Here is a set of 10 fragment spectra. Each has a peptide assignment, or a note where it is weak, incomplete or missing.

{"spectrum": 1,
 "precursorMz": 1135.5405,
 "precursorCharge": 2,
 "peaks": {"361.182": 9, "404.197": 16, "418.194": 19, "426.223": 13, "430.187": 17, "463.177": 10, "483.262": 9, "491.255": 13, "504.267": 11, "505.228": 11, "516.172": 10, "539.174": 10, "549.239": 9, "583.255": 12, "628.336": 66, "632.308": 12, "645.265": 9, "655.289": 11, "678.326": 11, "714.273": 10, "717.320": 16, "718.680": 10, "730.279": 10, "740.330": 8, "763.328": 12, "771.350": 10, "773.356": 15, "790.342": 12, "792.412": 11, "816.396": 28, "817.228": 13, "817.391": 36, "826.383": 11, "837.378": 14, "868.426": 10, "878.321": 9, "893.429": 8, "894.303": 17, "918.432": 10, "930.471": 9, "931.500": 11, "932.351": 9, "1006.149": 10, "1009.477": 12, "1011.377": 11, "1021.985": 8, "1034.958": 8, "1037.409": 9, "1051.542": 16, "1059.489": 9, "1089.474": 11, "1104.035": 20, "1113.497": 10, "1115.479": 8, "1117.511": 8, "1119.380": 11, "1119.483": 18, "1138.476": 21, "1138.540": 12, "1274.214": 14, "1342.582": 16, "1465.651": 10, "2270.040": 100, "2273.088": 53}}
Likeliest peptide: none found

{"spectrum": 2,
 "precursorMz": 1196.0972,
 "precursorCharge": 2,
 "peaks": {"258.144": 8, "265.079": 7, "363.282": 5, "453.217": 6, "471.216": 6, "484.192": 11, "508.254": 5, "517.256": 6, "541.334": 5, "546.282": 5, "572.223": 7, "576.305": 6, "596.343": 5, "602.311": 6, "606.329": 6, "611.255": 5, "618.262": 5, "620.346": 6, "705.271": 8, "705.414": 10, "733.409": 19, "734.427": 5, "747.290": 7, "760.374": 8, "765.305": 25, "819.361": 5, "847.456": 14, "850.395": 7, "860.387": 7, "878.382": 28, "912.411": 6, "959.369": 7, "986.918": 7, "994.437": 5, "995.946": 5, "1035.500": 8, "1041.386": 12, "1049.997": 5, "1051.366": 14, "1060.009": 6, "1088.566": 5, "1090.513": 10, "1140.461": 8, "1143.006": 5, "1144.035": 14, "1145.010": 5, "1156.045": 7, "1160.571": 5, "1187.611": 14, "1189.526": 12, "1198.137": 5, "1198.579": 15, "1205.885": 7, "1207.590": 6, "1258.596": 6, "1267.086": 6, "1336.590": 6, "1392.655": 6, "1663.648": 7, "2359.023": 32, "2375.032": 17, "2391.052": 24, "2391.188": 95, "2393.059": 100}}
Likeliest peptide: SSSTSWELPLVAVC[Carbamidomethyl]QVTSTPNK 0.60; else none of these 0.40
Fragment assignments:
- 546.282: y5
- 618.262: b6-H2O
- 747.290: b7-H2O
- 765.305: b7
- 850.395: a8
- 860.387: b8-H2O
- 878.382: b8
- 1187.611: b11
- 2391.188: precursor

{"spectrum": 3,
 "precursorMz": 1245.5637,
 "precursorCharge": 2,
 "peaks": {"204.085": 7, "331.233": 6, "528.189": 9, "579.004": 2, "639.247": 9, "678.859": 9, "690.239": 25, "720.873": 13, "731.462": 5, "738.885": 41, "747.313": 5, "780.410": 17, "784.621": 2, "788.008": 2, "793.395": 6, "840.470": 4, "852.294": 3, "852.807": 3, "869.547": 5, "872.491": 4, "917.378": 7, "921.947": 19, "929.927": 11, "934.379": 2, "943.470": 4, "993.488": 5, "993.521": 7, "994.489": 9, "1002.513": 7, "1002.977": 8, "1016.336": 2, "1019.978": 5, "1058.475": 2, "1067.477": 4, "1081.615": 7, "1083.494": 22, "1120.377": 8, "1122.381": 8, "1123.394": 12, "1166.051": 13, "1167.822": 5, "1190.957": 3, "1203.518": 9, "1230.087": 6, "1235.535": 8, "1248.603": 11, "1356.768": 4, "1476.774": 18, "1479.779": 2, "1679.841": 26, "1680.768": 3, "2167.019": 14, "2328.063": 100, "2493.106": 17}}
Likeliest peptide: no reliable match

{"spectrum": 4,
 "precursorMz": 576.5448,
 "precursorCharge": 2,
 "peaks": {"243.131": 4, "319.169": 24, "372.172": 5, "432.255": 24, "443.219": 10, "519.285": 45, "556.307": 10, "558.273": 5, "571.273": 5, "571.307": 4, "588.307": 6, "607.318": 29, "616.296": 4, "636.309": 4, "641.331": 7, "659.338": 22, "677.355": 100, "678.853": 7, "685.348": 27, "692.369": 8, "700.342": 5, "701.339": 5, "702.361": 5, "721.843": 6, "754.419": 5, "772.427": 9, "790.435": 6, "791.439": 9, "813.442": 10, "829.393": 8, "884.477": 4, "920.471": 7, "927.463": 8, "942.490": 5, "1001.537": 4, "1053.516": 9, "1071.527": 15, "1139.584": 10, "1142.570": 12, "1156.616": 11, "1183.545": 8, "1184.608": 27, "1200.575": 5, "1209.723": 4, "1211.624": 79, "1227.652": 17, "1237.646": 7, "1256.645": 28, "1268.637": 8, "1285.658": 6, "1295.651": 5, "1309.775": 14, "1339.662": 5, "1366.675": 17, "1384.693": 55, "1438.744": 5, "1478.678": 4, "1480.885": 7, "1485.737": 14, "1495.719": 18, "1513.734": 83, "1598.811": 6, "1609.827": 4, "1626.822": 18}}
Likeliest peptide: none found

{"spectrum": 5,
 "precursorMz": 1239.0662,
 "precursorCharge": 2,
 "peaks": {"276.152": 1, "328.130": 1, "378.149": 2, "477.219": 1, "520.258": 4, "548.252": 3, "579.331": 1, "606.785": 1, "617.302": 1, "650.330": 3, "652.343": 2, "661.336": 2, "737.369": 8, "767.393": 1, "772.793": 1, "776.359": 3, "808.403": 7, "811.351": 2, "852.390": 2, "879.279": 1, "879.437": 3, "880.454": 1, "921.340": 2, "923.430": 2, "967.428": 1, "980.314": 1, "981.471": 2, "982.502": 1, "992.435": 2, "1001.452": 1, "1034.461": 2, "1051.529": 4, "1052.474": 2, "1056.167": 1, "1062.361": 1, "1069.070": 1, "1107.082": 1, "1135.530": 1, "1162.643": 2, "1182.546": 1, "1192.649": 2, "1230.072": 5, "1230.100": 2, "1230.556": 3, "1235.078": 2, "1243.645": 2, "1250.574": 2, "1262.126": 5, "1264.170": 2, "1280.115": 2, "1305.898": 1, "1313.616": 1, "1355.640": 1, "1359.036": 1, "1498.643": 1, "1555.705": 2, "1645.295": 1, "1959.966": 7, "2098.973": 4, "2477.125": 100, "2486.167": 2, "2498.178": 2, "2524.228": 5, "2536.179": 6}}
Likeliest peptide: no peptide assigned

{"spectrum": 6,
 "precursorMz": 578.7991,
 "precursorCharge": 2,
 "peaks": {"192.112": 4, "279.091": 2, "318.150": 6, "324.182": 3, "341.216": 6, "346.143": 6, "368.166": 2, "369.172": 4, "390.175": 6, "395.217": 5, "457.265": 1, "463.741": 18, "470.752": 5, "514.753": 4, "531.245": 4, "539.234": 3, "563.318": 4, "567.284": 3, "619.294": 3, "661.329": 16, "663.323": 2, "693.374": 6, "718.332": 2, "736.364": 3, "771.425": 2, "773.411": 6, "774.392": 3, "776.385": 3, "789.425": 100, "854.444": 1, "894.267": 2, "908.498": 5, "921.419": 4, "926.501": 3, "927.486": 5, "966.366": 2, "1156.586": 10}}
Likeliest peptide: no confident match

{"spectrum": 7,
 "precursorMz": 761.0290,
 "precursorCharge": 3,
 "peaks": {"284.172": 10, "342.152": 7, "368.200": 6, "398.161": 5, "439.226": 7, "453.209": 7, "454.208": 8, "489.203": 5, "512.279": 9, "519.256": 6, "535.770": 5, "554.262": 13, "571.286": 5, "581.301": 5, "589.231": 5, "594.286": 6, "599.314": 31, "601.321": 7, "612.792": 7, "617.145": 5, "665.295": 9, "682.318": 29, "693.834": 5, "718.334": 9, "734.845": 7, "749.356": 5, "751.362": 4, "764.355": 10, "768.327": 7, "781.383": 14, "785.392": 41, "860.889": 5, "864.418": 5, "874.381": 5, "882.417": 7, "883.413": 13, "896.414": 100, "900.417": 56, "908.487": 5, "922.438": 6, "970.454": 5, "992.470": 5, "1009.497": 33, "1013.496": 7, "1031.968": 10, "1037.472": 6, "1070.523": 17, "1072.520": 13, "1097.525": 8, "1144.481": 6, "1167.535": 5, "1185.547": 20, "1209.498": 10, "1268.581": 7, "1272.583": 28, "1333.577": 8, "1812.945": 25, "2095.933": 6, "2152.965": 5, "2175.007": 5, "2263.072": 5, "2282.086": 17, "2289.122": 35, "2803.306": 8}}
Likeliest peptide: no peptide assigned

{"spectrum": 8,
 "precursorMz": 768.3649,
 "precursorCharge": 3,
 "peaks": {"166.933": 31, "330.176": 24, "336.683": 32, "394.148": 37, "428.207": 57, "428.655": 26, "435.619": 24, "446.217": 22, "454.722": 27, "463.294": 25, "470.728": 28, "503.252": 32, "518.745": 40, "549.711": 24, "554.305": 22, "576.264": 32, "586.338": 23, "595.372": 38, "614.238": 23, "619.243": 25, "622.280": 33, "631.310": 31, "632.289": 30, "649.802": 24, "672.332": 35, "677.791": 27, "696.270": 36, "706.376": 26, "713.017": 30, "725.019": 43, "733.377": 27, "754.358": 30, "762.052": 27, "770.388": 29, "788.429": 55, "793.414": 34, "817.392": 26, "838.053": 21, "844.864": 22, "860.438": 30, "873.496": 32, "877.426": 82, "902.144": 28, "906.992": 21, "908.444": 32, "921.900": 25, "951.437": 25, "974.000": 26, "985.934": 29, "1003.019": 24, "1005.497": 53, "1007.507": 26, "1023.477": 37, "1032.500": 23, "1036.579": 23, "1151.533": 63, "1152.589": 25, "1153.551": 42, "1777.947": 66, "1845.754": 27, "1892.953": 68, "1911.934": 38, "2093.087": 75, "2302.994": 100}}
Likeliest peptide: no peptide assigned

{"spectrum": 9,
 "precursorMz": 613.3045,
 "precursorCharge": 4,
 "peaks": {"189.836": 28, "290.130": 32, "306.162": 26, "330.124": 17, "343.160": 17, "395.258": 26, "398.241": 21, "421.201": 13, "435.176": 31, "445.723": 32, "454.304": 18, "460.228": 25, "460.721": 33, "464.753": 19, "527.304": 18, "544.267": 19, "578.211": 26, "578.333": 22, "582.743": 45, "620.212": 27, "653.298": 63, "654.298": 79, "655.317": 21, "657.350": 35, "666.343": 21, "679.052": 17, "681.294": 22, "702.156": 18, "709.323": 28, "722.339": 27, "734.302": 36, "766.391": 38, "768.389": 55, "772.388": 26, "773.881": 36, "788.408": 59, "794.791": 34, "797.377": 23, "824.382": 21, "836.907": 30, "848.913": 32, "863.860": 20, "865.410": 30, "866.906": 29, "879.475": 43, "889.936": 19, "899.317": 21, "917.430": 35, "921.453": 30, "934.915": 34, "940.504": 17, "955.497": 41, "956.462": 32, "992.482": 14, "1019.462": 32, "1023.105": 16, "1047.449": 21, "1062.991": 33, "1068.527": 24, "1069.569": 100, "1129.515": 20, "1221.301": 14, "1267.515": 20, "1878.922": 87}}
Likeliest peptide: none found

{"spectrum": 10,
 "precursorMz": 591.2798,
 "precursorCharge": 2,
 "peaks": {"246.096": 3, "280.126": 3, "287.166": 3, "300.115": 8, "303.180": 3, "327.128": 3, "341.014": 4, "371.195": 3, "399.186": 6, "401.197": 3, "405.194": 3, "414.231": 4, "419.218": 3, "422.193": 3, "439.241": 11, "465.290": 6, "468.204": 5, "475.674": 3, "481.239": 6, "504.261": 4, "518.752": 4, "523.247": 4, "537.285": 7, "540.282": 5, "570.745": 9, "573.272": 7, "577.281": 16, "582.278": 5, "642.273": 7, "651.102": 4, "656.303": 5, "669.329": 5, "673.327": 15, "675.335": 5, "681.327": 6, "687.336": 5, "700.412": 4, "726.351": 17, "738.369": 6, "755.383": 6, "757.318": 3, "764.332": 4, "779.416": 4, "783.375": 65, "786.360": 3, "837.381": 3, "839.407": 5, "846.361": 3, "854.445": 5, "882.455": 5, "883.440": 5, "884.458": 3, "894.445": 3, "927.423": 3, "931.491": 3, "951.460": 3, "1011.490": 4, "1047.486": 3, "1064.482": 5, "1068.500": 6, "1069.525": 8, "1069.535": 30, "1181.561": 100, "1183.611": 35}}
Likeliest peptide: no reliable match

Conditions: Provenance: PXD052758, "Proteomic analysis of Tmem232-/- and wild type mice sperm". Source organism: Mus musculus. The protease here was trypsin. Note that the instrument was timsTOF Pro. Fragment peaks have been charge-reduced to 1+ wherever their charge could be determined.